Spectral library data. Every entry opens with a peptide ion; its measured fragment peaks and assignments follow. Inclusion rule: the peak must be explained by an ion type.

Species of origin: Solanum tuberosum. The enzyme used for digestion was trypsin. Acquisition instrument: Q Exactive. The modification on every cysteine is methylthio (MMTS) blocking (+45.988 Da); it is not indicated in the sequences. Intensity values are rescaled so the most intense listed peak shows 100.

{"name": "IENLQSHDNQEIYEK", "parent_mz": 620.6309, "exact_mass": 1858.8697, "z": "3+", "mz": [110.073,129.101,136.076,147.112,215.140,243.132,258.141,276.154,339.165,357.176,439.220,552.303,588.272,631.780,687.305,809.381,864.893,873.901,923.439,1038.475,1175.530,1179.529,1262.563], "intensity": [27,100,45,57,88,47,35,26,10,16,45,16,9,8,11,19,10,11,13,15,12,8,17], "ion": ["imm. H","y1-H2O","imm. Y","y1","a2","b2","y2-H2O","y2","b3-H2O","b3","y3","y4","y9^2","y10^2","y11-NH3^2","y13^2","y14-H2O^2","y14^2","y7","y8","y9","b10","y10"]}
Assignment confidence: 99%

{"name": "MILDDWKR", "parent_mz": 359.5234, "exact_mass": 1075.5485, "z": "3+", "mz": [104.054,159.091,175.120,199.181,201.124,217.137,227.176,229.118,236.639,286.188,302.664,303.212,344.146,416.716,472.267,489.294,587.295,604.320,701.330,702.317,719.346,832.431], "intensity": [100,33,62,39,16,88,8,11,6,7,4,31,8,12,6,55,4,47,8,3,92,31], "ion": ["imm. M","imm. W","y1","internal IL-CO","internal LD-CO","a2","internal IL","internal LD","y3-NH3^2","y2-NH3","y4^2","y2","internal LDD","y6^2","y3-NH3","y3","y4-NH3","y4","y5-H2O","y5-NH3","y5","y6"]}
Assignment confidence: 99%

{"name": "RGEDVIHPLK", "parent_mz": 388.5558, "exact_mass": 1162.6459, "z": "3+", "mz": [110.073,129.101,130.086,147.113,235.120,260.197,343.174,357.246,404.210,441.172,458.200,476.299,494.310,557.270,642.356,670.352,807.410], "intensity": [100,82,50,61,17,25,9,30,7,6,84,14,5,38,19,30,8], "ion": ["imm. H","y1-H2O","y1-NH3","y1","internal HP","y2","b3","y3","b7^2","b4-NH3","b4","y4-H2O","y4","b5","a6","b6","b7"]}
Assignment confidence: 99%